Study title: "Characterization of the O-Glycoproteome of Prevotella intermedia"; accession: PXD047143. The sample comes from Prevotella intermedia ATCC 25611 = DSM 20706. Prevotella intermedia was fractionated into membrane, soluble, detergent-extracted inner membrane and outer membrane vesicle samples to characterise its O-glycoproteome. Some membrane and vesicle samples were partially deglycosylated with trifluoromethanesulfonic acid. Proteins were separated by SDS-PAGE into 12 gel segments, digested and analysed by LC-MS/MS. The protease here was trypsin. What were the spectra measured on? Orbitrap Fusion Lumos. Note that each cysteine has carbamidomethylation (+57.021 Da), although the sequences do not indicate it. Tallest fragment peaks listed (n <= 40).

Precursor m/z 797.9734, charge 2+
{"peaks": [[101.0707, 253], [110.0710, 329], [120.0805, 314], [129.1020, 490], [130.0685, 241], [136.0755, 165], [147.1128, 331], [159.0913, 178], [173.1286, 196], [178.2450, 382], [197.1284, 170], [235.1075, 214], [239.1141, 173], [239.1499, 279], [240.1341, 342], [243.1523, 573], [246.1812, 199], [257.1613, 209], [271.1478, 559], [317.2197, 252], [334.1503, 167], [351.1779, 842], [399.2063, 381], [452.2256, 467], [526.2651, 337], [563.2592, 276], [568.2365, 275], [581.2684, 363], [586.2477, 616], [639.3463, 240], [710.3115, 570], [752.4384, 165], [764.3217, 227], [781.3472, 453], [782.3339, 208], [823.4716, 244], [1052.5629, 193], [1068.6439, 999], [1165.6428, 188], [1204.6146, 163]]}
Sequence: [+26.0157]-MLQKPIEWIIAVK
How sure: 85%
Error: +0.4 ppm | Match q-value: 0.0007 | Residues whose order the peaks leave open: M1-L2, P5-W8
Labelled peaks:
- 147.11: y(1)
- 246.18: y(2)
- 317.22: y(3)
- 1068.64: y(9)
- 271.15: b(2)
- 399.21: b(3)
- 1052.56: b(8)
- 1165.64: b(9)
- 129.10: y(1)-H2O
- 130.07: a(1)
- 243.15: a(2)
- 526.27: int. PIEW
- 639.35: int. PIEWI
- 752.44: int. PIEWII
- 101.07: immonium Q
- 159.09: immonium W